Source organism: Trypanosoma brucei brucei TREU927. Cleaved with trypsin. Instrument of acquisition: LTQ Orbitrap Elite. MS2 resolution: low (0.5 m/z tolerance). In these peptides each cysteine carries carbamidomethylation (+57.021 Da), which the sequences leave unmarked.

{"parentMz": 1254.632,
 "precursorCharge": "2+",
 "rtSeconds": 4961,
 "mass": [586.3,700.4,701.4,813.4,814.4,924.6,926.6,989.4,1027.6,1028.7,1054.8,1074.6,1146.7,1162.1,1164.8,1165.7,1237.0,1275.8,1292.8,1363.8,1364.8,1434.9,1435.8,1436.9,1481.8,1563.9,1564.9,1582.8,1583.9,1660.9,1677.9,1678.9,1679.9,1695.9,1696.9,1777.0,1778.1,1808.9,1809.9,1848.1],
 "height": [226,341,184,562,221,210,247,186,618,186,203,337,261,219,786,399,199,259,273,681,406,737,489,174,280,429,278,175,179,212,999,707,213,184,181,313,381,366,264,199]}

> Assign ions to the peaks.
586.3 is y4, 700.4 is y5 +N, 926.6 is y7 +LL, 1027.6 is y8 +T, 1164.8 is y9 +H, 1292.8 is y10 +Q, 1363.8 is y11 +A, 1434.9 is y12 +A, 1563.9 is y13 +E, 1677.9 is y14 +N, 1777.0 is y15 +V, 1848.1 is y16 +A, 924.6 is y16^2, 989.4 is y17^2 +E, 1054.8 is y18^2 +M, 1162.1 is y20^2 +TL, 1074.6 is b10, 1481.8 is b14, 1582.8 is b15 +T, 1695.9 is b16 +L, 1808.9 is b17 +L, 1146.7 is y9-H2O, 1275.8 is y10-NH3, 1660.9 is y14-NH3, 813.4 is y6 or b8-H2O, 701.4 is y5 isotope, 1028.7 is y8 isotope, 1165.7 is y9 isotope, 1364.8 is y11 isotope, 1435.8 is y12 isotope, 1564.9 is y13 isotope, 1583.9 is b15 isotope, 1678.9 is y14 isotope, 1696.9 is b16 isotope, 1778.1 is y15 isotope, 1809.9 is b17 isotope

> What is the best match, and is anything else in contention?
GETLMEAVNEAAQHTLLNYYLK
Confidence: 0.90
Also possible: none in contention

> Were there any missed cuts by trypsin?
The peptide contains none.

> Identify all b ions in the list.
b10, b14, b15, b16 and b17.

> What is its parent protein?
Spliced leader RNA PSE-promoter transcription factor, putative (Tb07.27M11.650, Q57WR3), residues 543 to 564.

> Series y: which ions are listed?
y4, y5, y7, y8, y9, y10, y11, y12, y13, y14, y15, y16, y17, y18 and y20.